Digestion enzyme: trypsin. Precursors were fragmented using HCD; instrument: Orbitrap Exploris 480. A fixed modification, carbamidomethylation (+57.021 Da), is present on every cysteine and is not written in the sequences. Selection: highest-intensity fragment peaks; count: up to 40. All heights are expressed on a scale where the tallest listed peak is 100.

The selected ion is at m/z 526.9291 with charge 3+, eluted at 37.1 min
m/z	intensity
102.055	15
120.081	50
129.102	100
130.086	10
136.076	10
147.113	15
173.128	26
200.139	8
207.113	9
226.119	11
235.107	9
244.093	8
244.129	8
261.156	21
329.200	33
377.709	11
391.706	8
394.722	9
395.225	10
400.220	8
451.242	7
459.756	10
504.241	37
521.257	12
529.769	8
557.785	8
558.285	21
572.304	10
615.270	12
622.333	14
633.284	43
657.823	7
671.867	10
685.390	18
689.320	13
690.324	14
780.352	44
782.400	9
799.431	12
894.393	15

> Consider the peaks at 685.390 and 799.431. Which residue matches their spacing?
Gap: 114.041 | Match: asparagine (N) | Residue mass: 114.043

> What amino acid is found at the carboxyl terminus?
Lysine, i.e. K.

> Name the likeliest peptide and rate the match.
  AKKDELNFENENK [0.99]

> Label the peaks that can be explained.
y1 147.113, y2 261.156, y4 504.241, y5 633.284, y6 780.352, y7 894.393, y11^2+ 690.324, b2 200.139, b5 572.304, b6 685.390, b7 799.431, b7^2+ 400.220, y1-H2O 129.102, y1-NH3 130.086, y2-NH3 244.129, y5-H2O 615.270, b7-NH3 782.400, b7-NH3^2+ 391.706, precursor-NH3^3+ 521.257, internal-EN 244.093, immonium E 102.055, immonium F 120.081

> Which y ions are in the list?
y1, y2, y4, y5, y6, y7 and y11.

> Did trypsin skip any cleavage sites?
n = 2; after K2 and K3.

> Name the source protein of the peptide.
Protein RecA (recA, A0A3E4KY51, Bacteroides intestinalis), residues 2 to 14.

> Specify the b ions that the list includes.
b2, b5, b6 and b7.